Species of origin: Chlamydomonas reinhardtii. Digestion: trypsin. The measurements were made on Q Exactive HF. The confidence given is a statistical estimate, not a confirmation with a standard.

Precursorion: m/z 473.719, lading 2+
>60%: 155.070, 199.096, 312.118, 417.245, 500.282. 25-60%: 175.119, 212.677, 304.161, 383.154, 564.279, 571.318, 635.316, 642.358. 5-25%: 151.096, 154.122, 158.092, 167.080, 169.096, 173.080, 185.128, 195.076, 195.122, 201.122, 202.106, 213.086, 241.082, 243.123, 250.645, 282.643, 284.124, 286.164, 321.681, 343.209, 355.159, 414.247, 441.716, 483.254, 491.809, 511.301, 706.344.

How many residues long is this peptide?
Its length is 8 residues.

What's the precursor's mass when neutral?
945.423 Da, obtained as 2 × (m/z − 1.00728).

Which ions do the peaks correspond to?
  175.119 y1 +R
  304.161 y2 +E
  417.245 y3 +I
  564.279 y4 +M[+15.9949]
  282.643 y4++
  635.316 y5 +A
  241.082 b2 +[-17.0265]-QE
  312.118 b3 +A
  383.154 b4 +A
  158.092 y1-NH3
  500.282 y4-CH4SO
  250.645 y4-CH4SO++
  571.318 y5-CH4SO
  642.358 y6-CH4SO
  213.086 a2
  284.124 a3
  355.159 a4
  441.716 parent-CH4SO++

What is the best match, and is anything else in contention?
{"[-17.0265]-QEAAM[+15.9949]IER": "very high, 99%"}

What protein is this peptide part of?
Uncharacterized protein (CHLRE_10g428050v5, A0A2K3D9M9), residues 271 to 278.

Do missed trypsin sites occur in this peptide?
No site was missed.

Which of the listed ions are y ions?
y1, y2, y3, y4 and y5.